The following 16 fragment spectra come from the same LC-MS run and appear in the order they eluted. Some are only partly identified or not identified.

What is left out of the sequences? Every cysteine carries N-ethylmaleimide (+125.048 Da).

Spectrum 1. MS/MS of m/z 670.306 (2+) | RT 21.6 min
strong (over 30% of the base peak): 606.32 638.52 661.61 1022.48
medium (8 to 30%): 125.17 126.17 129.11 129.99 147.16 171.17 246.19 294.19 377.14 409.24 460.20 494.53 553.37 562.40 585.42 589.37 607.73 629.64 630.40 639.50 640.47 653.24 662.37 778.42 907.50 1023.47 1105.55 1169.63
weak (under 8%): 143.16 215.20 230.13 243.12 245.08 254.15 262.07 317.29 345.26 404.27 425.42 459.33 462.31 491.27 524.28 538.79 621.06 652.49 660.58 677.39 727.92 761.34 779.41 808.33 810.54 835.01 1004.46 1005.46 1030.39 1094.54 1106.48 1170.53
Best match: [Acetyl]-KM[Oxidation]DETDASSAVK - 90%
Modified residues: acetylation on the N-terminus and oxidation on M2; Chemical formula: C53H90N14O24S; Observed mass: 1338.597 Da; Order not shown by the fragments: none
Ions assigned: y1-H2O (129.11), a1 (143.16), y1 (147.16), b1 (171.17), y2 (246.19), y3 (317.29), y4 (404.27), y5 (491.27), y6 (562.40), y11²⁺ (585.42), prec-H2O²⁺ (661.61), y7 (677.39), y8 (778.42), y8 M+1 (779.41), y9 (907.50), y10-H2O (1004.46), y10 (1022.48), b9 (1023.47), b10 (1094.54), y11 (1169.63), y11 M+1 (1170.53)

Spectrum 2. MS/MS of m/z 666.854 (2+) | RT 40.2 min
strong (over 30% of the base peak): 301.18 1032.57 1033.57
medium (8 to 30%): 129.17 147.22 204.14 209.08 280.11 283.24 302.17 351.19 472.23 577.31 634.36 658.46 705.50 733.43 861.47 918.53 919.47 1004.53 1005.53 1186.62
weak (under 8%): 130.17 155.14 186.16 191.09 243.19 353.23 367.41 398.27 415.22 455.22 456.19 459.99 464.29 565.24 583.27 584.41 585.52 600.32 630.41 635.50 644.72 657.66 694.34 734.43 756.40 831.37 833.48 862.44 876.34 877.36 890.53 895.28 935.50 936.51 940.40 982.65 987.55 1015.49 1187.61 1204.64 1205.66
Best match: RGDIIGVQGNPGK with a sodium ion in place of a proton (+21.982 Da); the site is not settled - 90%
Observed mass: 1331.693 Da
Ions assigned: a1 or y1-H2O (129.17), y1 (147.22), y2 (204.14), y3-H2O (283.24), y3 (301.18), b3 (351.19), y4-NH3 (398.27), y4 (415.22), y5-NH3 (455.22), b4 (464.29), y5 (472.23), b5 (577.31), y6-NH3 (583.27), y6 (600.32), b6 (634.36), b6 M+1 (635.50), b7 (733.43), b7 M+1 (734.43), y8 (756.40), a8 (833.48), b8 (861.47), b8 M+1 (862.44), a9 (890.53), b9 (918.53), b9 M+1 (919.47), y10 (982.65), a10 (1004.53), b10-NH3 (1015.49), b10 (1032.57), b10 M+1 (1033.57), b12 (1186.62), b12 M+1 (1187.61)

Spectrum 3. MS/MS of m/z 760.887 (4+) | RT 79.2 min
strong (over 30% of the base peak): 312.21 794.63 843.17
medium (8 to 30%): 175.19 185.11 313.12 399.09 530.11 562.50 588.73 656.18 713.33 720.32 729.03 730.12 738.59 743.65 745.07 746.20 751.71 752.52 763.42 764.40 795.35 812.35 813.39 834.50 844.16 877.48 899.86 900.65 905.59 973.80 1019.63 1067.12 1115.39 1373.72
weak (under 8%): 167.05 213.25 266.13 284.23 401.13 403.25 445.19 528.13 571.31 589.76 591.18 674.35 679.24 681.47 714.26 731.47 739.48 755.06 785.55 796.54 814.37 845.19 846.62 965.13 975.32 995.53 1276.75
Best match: [Acetyl]-LNEQEGVPSVFNPPPSRPLQVNTADHR - 80%
Observed mass: 3039.519 Da
Ions assigned: y1 (175.19), y2 (312.21), b3 (399.09), y14³⁺ (530.11), y15³⁺ (562.50), b5 (656.18), y6 or b6 (713.33), y13²⁺ (746.20), y14-H2O²⁺ (785.55), y14²⁺ (794.63), b7-NH3 or y7-NH3 (795.35), b7 or y7 (812.35), y15²⁺ (843.17), y16²⁺ (899.86), y17²⁺ (973.80), y20²⁺ or b20²⁺ (1115.39)

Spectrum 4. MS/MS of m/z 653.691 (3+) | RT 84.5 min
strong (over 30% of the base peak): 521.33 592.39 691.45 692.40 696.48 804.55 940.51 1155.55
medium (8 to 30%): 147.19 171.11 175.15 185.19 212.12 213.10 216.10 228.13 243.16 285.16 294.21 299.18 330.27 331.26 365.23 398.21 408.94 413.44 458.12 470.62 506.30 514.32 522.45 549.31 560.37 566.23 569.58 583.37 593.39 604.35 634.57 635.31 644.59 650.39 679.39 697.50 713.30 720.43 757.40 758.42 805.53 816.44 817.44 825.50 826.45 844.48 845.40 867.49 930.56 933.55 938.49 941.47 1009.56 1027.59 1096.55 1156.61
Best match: [Acetyl]-KVQGGALEDSQLVAGVAFK - 80%
Observed mass: 1958.051 Da
Ions assigned: y1 (147.19), b1 (171.11), b4²⁺ (228.13), y2 (294.21), y3 (365.23), b3 (398.21), b8²⁺ (413.44), b10²⁺ (514.32), y5 (521.33), y5 M+1 (522.45), b6 (583.37), y6 (592.39), y6 M+1 (593.39), b7-NH3 (679.39), y7 (691.45), y7 M+1 (692.40), b7 (696.48), b7 M+1 (697.50), y8 (804.55), y8 M+1 (805.53), b8 (825.50), b9 (940.51), b9 M+1 (941.47), b10-H2O (1009.56), b10 (1027.59), b11 (1155.55)

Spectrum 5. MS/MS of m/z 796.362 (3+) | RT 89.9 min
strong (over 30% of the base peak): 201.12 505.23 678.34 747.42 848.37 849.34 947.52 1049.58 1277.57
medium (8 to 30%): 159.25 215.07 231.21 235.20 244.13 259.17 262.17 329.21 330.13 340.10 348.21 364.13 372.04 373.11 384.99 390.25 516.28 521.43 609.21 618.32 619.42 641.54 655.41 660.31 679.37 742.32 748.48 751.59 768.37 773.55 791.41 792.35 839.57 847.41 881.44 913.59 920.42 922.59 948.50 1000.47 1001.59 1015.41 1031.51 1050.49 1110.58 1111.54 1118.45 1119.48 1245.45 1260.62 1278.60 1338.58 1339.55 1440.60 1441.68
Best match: [Acetyl]-VHSPSGALEECYVTEIDQDK - 70%
Observed mass: 2386.064 Da
Ions assigned: y2-H2O (244.13), y2 (262.17), b3-H2O (348.21), y3 (390.25), y4 (505.23), b10-H2O²⁺ (516.28), y5 (618.32), y5 M+1 (619.42), b7-H2O (660.31), b7 (678.34), b7 M+1 (679.37), y6 (747.42), y6 M+1 (748.48), b8 (791.41), y7 (848.37), y7 M+1 (849.34), b9 (920.42), y8 (947.52), y8 M+1 (948.50), b10-H2O (1031.51), b10 (1049.58), b10 M+1 (1050.49), y9 (1110.58), y9 M+1 (1111.54), b11 (1277.57), b11 M+1 (1278.60), y10 (1338.58), y10 M+1 (1339.55), b12 (1440.60), b12 M+1 (1441.68)

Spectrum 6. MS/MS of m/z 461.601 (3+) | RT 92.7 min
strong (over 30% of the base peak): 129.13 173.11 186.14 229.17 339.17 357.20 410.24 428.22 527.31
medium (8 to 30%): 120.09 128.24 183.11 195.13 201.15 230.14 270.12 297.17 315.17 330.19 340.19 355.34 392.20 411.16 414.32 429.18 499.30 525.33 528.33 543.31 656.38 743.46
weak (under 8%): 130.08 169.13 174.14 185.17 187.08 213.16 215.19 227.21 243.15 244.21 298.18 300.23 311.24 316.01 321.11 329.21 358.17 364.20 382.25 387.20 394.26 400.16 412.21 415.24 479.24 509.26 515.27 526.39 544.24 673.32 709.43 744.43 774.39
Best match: [Acetyl]-LGGSAVISLEGKPL - 85%
Modified residues: acetylation on the N-terminus; Chemical formula: C62H107N15O20; Observed mass: 1381.781 Da; Order not shown by the fragments: L1-G2, S4-A5, G11-K12, P13-L14
Ions assigned: a2 (185.17), b2-H2O (195.13), b2 (213.16), y2 (229.17), b3 (270.12), b4-H2O or y3-H2O (339.17), b8-H2O²⁺ (355.34), b4 or y3 (357.20), b5-H2O (410.24), b5-H2O M+1 (411.16), y4 (414.32), y4 M+1 (415.24), b5 (428.22), b5 M+1 (429.18), a6 (499.30), b6-H2O (509.26), y5-H2O (525.33), b6 (527.31), b6 M+1 (528.33), y5 (543.31), y5 M+1 (544.24), y6 (656.38), b8-H2O (709.43), y7 (743.46), y7 M+1 (744.43)

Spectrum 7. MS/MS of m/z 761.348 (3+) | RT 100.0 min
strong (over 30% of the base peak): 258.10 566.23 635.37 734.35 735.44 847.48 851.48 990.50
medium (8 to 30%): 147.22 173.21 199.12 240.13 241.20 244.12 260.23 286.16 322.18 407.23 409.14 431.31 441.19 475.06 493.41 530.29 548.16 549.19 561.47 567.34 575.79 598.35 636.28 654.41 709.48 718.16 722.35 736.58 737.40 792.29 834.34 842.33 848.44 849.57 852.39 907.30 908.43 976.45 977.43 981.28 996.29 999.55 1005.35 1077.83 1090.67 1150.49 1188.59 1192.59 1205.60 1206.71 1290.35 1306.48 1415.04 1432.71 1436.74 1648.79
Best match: N[Deamidated]GLPDHTDPEDNEIVCFLK - 95%
Modified residues: deamidation on N1; Chemical formula: C99H148N24O36S; Observed mass: 2281.022 Da; Order not shown by the fragments: N1-G2, P4-D8, V15-C16
Ions assigned: y1 (147.22), b2 (173.21), a3 (258.10), y2 (260.23), b3 (286.16), y3 (407.23), b9²⁺ (475.06), b10-H2O²⁺ (530.29), y4 or b6 (635.37), b13-H2O²⁺ (709.48), y5 (734.35), y5 M+1 (735.44), b8-NH3 (834.34), y6 (847.48), y6 M+1 (848.44), b8 (851.48), b8 M+1 (852.39), y7 (976.45), y8 (1090.67), y9-NH3 (1188.59), b11 (1192.59), y9 (1205.60), y9 M+1 (1206.71), b12 (1306.48)

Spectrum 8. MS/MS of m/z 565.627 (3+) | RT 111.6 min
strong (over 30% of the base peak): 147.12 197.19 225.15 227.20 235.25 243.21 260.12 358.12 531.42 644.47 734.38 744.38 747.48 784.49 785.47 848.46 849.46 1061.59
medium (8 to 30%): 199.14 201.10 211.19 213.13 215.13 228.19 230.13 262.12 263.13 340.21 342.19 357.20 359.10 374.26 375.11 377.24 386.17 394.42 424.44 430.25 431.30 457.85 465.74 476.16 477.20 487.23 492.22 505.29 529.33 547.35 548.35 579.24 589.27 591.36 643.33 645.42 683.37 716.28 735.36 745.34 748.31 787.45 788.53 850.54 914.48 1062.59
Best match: [Acetyl]-LSDFNDITNM[Oxidation]LLLK - 90%
Modified residues: acetylation on the N-terminus and oxidation on M10; Chemical formula: C75H123N17O25S; Observed mass: 1693.859 Da; Order not shown by the fragments: L1-S2, N5-D6, N9-L12
Ions assigned: y1 (147.12), a2 (215.13), b2-H2O (225.15), b2 (243.21), y2 (260.12), b3-H2O (340.21), b3 (358.12), y6²⁺ (374.26), b7²⁺ (424.44), b8-H2O²⁺ (465.74), a4 (477.20), b4-H2O (487.23), b4 (505.29), b6-H2O (716.28), b6 (734.38), b6 M+1 (735.36), y6 (747.48), y6 M+1 (748.31), y7 (848.46), y7 M+1 (849.46)

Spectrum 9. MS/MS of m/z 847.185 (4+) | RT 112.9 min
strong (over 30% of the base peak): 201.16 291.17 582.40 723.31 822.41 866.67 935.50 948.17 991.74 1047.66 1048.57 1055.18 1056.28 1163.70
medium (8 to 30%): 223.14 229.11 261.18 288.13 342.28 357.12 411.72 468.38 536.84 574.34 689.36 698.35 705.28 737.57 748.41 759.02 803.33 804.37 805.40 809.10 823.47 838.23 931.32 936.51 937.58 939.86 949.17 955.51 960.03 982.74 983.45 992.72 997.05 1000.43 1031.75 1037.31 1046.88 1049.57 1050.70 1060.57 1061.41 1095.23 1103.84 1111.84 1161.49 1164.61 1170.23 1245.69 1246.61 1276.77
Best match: [Acetyl]-IYPHGLVLLDLQSYDGDAQGKEEIDSILNK - 25%
Observed mass: 3384.711 Da
Ions assigned: y2 (261.18), a2 (291.17), b7²⁺ (411.72), b8²⁺ (468.38), y5 (574.34), b10²⁺ (582.40), y6 (689.36), b6-H2O (705.28), b6 (723.31), b7-H2O (804.37), b7-H2O M+1 (805.40), y15²⁺ (809.10), b7 (822.41), b7 M+1 (823.47), y16²⁺ (866.67), b8 (935.50), b8 M+1 (936.51), y17²⁺ (948.17), y18²⁺ (991.74), y19²⁺ (1055.18), y9 (1060.57), y9 M+1 (1061.41), b21²⁺ or b10 (1163.70), y11 (1245.69), y11 M+1 (1246.61), b11 (1276.77)

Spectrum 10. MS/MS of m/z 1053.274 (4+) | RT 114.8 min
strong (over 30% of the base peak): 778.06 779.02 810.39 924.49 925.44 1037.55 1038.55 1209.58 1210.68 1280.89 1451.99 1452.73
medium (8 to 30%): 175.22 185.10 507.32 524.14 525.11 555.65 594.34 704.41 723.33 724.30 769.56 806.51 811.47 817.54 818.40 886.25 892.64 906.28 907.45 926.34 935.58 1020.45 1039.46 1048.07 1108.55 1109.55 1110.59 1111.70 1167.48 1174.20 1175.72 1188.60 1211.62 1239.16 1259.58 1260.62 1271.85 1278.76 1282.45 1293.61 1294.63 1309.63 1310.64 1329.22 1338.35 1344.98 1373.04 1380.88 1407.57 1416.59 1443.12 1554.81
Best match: [Acetyl]-AALPSHVVTM[Oxidation]LDNFPTNLHPMSQLSAAVTALNSESNFAR - 25%
Observed mass: 4209.067 Da
Ions assigned: y1 (175.22), b2 (185.10), y4 (507.32), y5 (594.34), b13²⁺ (704.41), y6 (723.33), y15²⁺ (769.56), b14²⁺ (778.06), y7 (810.39), y7 M+1 (811.47), b8 (817.54), y8-NH3 (907.45), y8 (924.49), y8 M+1 (925.44), y9-NH3 (1020.45), y9 (1037.55), y20-H2O²⁺ (1038.55), y10 (1108.55), y10 M+1 (1109.55), y11 (1209.58), y11 M+1 (1210.68), b23-H2O²⁺ or y24-NH3²⁺ (1271.85), b23²⁺ (1280.89), b12 (1293.61), b25²⁺ (1380.88), b26²⁺ (1416.59), b27²⁺ (1451.99), b14 (1554.81)

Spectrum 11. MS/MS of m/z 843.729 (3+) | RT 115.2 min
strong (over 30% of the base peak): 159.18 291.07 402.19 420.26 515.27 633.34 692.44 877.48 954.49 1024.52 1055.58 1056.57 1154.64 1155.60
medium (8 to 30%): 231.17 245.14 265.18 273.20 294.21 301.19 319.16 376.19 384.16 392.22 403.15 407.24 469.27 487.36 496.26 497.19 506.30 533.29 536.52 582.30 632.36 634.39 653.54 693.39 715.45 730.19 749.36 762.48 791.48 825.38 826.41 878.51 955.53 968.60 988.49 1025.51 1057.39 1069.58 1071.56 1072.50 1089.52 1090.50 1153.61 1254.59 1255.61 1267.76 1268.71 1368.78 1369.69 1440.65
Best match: [Acetyl]-HNIVFGDYTWTEFDEPFLTR - 75%
Observed mass: 2528.165 Da
Ions assigned: imm(W) (159.18), b2 (294.21), b3 (407.24), b4 (506.30), y5 (633.34), y5 M+1 (634.39), b6-H2O (692.44), y6 (762.48), b7 (825.38), b7 M+1 (826.41), y7 (877.48), y7 M+1 (878.51), b8 (988.49), y8 (1024.52), y8 M+1 (1025.51), b9 (1089.52), b9 M+1 (1090.50), y9 (1153.61), y10 (1254.59), y10 M+1 (1255.61), y11 (1440.65)

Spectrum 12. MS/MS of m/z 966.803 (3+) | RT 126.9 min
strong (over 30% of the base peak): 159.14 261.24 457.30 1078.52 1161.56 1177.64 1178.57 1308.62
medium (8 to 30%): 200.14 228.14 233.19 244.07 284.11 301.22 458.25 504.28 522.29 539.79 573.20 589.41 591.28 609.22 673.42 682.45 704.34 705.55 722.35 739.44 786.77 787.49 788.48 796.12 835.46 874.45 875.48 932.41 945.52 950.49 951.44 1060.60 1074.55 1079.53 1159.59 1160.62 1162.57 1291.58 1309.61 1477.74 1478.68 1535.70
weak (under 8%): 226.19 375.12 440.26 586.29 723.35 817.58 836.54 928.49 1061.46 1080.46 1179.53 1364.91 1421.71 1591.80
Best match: [Acetyl]-VHNESILDQVWNIFSEASNSEPVNK - 75%
Observed mass: 2897.387 Da
Ions assigned: imm(W) (159.14), y2-NH3 (244.07), y2 (261.24), b3-H2O (375.12), y4-NH3 (440.26), y4 (457.30), y4 M+1 (458.25), b4-H2O (504.28), b4 (522.29), b9²⁺ (539.79), y5 (586.29), b10²⁺ (589.41), b5-H2O (591.28), b5 (609.22), y6 (673.42), b11²⁺ (682.45), b6-H2O (704.34), b6 (722.35), b6 M+1 (723.35), b12²⁺ (739.44), y7 (787.49), y7 M+1 (788.48), b13²⁺ (796.12), b7-H2O (817.58), b7 (835.46), b7 M+1 (836.54), y8 (874.45), y8 M+1 (875.48), y9-NH3 (928.49), b8-H2O (932.41), y9 (945.52), b8 (950.49), b8 M+1 (951.44), b9-H2O (1060.60), y10 (1074.55), b9 (1078.52), b9 M+1 (1079.53), b10-H2O (1159.59), y11 (1161.56), y11 M+1 (1162.57), b10 (1177.64), b10 M+1 (1178.57), y12-NH3 (1291.58), y12 (1308.62), y12 M+1 (1309.61), y13 (1421.71), b12 (1477.74), b12 M+1 (1478.68), y14 (1535.70)

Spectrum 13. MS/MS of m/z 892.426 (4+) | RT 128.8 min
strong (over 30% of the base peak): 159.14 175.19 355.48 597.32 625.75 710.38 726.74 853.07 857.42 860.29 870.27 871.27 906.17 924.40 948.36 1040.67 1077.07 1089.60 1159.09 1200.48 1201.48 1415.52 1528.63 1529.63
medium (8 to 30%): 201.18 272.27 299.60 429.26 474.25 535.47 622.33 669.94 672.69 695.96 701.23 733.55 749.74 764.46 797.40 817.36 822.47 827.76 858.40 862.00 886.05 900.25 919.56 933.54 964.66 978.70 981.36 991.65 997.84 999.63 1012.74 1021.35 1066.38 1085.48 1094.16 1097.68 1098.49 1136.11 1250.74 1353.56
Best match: FPNN[Deamidated]VEPVTNHFITQWLNDVDCFLGLHDR - 35%; alternatively FPN[Deamidated]NVEPVTNHFITQWLNDVDCFLGLHDR - 35%; alternatively FPNNVEPVTN[Deamidated]HFITQWLNDVDCFLGLHDR - 10%
Observed mass: 3565.675 Da
Ions assigned for the first candidate: imm(W) (159.14), y1 (175.19), y5²⁺ (299.60), y7²⁺ (429.26), b4 (474.25), y5 (597.32), b11²⁺ (625.75), y6 (710.38), b14-H2O²⁺ (797.40), y7 (857.42), b15²⁺ (870.27), y15²⁺ (978.70), b9-H2O (981.36), b18²⁺ (1077.07), y18²⁺ (1159.09), y9 (1200.48), y9 M+1 (1201.48), y12 (1528.63), y12 M+1 (1529.63)

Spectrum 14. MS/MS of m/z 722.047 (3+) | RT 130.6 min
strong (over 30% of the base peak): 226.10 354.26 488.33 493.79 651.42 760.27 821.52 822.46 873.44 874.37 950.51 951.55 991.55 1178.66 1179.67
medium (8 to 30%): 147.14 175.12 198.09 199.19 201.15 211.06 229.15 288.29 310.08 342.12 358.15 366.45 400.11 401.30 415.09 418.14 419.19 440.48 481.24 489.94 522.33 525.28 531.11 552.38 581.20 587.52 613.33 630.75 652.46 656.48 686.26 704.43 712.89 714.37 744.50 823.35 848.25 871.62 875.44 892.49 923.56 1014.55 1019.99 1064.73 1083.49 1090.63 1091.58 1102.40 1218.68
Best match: [Acetyl]-VEM[Oxidation]LDNLLDIEVAYSLLR - 80%
Observed mass: 2163.119 Da
Ions assigned: y1 (175.12), y3²⁺ (201.15), y2 (288.29), b3-H2O (400.11), y3 (401.30), b3 (418.14), y4 (488.33), b8²⁺ (493.79), b4 (531.11), y5 (651.42), y5 M+1 (652.46), y6-H2O (704.43), b12-H2O²⁺ (712.89), b6 or y13²⁺ (760.27), y7 (821.52), y7 M+1 (822.46), b7 (873.44), b7 M+1 (874.37), y8 (950.51), b9-H2O (1083.49), y10 (1178.66), y10 M+1 (1179.67)

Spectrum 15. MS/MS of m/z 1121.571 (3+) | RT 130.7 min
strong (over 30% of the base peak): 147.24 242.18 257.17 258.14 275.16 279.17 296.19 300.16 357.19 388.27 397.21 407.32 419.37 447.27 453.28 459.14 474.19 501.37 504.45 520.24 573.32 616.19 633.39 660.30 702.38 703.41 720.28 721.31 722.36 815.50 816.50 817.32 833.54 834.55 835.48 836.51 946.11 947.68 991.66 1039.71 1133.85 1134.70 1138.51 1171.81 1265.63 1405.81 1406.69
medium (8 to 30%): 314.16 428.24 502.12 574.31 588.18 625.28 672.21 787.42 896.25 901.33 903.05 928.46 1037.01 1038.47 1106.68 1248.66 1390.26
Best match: LYDQISLPFSTAFGADTEGSQWIIGYLLQK at M+1 - 90%
Modified residues: none; Chemical formula: C157H233N35O47; Observed mass: 3361.691 Da (M+1 peak); Order not shown by the fragments: L1-Q4, P8-T11, A12-E18, G19-W22, G25-Y26
Ions assigned: y1 (147.24), y2-H2O (257.17), y2 (275.16), y3 (388.27), y4 (501.37), b4 (520.24), b5 (633.39), b6-H2O (702.38), b6 (720.28), y6 (721.31), b7 (833.54), y7 (834.55), y8 (947.68), b11-NH3 (1248.66), b11 (1265.63), y12 (1405.81), y12 M+1 (1406.69)

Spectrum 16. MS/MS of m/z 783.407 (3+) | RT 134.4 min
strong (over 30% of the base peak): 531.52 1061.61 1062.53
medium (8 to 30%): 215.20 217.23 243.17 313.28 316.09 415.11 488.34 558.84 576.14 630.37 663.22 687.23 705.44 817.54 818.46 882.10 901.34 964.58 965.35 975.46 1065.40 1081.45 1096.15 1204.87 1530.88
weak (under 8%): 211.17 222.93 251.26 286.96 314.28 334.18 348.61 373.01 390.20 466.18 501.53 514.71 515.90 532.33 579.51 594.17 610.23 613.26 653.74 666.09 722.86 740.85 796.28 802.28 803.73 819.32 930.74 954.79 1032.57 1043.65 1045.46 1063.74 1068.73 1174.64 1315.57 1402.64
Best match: [Acetyl]-SIFWELQDIIPFGNNPIFR - 85%
Modified residues: acetylation on the N-terminus; Chemical formula: C113H162N26O29; Observed mass: 2347.199 Da; Order not shown by the fragments: S1-I2, W4-E5, Q7-I10, G13-R19
Ions assigned: a2 (215.20), b2 (243.17), b3 (390.20), y9²⁺ (531.52), b5 (705.44), y7 (817.54), y8 (964.58), y9 (1061.61), y9 M+1 (1062.53), y13 (1530.88)

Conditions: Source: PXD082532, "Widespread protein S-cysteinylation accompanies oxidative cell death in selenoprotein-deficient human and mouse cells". Species listed for the study: Homo sapiens and Mus musculus. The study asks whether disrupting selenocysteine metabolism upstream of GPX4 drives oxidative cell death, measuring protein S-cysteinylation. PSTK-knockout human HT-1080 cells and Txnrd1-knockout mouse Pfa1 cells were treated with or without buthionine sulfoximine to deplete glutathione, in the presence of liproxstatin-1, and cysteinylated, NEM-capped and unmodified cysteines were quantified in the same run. The proteins had been digested by trypsin. Note that the data were acquired on Orbitrap Fusion Lumos with HCD fragmentation. Expect fragment mass errors of up to 0.5 m/z.